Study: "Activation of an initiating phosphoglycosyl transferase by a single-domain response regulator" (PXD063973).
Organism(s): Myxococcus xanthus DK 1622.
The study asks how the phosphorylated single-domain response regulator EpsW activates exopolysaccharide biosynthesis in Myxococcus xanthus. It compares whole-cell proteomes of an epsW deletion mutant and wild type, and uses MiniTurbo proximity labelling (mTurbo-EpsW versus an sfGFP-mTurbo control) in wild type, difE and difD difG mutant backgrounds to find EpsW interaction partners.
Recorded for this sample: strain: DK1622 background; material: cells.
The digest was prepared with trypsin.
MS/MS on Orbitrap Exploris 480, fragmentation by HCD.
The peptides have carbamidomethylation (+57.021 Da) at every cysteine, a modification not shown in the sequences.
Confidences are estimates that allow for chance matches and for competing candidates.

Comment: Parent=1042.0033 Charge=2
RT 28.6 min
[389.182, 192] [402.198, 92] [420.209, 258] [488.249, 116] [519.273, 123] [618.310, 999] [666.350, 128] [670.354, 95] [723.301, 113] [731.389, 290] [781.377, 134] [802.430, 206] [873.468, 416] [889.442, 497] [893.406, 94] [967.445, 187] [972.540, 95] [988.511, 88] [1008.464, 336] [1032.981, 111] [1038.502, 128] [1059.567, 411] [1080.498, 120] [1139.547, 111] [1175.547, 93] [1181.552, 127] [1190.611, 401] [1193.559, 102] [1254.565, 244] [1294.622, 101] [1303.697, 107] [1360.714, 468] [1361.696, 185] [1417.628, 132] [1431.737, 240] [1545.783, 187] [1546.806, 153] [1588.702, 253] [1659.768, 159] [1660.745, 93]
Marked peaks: y6+ at 618.310, y7+ at 731.389, y8+ at 802.430, y9+ at 873.468, y10+ at 972.540, y11+ at 1059.567, y12+ at 1190.611, y13+ at 1303.697, y14+ at 1360.714, y15+ at 1431.737, y16+ at 1545.783, b7+ at 723.301, b9+ at 893.406, b17-H2O+ at 1659.768, b17-NH3+ at 1660.745, precursor-H2O++ at 1032.981
Candidates, best first:
1) YDSTANAGLMSVAALPDGTTK: 0.99
PTMs: none
Chemical formula: C88H143N23O33S
Calculated monoisotopic mass: 2081.9939 Da
Intensity explained: 52%
Cleavages seen: 11 of 20
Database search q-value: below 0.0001
From protein: Adventurous gliding motility protein AglU (aglU, Q1D806)
Location: 356-376
Protein's organism: Myxococcus xanthus
Order not shown by the fragments: Y1-A5, P16-K21
Looks chimeric with: AETTSKDQFPTSTAAGNYDTAWDFVGESK (3+), giving y4+ at 420.209, y6+ at 666.350, y7+ at 781.377, b9+ at 1008.464, y11+ at 1254.565, y12+ at 1417.628, y14+ at 1588.702